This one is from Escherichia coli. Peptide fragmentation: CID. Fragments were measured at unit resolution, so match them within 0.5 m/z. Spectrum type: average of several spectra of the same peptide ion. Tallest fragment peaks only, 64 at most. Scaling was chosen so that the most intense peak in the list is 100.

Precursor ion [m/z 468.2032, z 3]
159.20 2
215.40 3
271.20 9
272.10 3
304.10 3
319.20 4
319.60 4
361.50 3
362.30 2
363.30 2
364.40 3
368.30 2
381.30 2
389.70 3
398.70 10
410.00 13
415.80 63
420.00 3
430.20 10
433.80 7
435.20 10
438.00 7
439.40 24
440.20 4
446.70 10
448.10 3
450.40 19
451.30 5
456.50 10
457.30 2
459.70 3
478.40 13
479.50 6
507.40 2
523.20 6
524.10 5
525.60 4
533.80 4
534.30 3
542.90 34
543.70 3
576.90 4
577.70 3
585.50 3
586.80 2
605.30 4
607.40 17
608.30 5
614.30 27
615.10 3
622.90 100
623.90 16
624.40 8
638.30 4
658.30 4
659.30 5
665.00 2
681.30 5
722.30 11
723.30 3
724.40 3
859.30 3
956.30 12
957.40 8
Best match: SAC[+57.0215]KPHDC[+57.0215]GSQR
Confidence: 0.99
Intensity explained: 54%
Bond coverage: 7 of 11
Species: Escherichia coli
Annotation: 159.20 -> b(2); 319.20 -> b(3); 398.70 -> b(7)^2; 415.80 -> y(10)^3; 439.40 -> y(11)^3; 478.40 -> y(8)^2 or b(8)^2; 507.40 -> b(9)^2; 542.90 -> y(9)^2; 607.40 -> y(5); 608.30 -> y(5) 13C; 622.90 -> y(10)^2; 658.30 -> y(11)^2; 681.30 -> b(6); 722.30 -> y(6); 723.30 -> y(6) 13C; 859.30 -> y(7); 956.30 -> y(8) or b(8)